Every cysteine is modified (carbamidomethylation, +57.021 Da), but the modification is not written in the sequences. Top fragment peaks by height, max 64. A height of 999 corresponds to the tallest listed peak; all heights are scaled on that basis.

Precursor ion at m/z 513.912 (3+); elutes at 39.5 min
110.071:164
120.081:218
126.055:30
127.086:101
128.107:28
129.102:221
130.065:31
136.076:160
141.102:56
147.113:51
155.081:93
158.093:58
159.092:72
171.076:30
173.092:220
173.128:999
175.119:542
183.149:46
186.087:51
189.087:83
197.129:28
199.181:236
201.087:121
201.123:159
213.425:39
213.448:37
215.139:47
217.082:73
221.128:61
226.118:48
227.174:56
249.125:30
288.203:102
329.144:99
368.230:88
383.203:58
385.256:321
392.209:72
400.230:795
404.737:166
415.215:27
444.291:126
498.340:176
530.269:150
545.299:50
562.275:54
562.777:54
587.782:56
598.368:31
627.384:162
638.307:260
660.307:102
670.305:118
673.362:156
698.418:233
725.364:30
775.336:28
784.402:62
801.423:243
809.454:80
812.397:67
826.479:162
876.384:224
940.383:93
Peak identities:
y1 175.119
y3 400.230
y7²⁺ 415.215
y11²⁺ 670.305
b2 201.123
y1-NH3 158.093
y3-NH3 383.203
y4-H2O²⁺ 249.125
y6-NH3 725.364
y7-NH3 812.397
y11-CH4SO²⁺ 638.307
a2 173.128
imm(F) 120.081
Peptide call: SLTDM[+15.9949]FSARDPQR
Est. probability: 90%
Could also be: -
Modified residues: oxidation on M5; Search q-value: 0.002; Taxon: Dreissena polymorpha; Precursor neutral mass: 1538.714 Da; Residues whose order the peaks leave open: S1-L2, T3-F6, S7-D10, P11-Q12

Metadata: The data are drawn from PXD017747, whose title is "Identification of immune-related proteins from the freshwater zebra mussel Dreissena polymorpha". Species of origin: Dreissena polymorpha. The peptides come from proteins digested with trypsin. The instrument used was Q Exactive HF.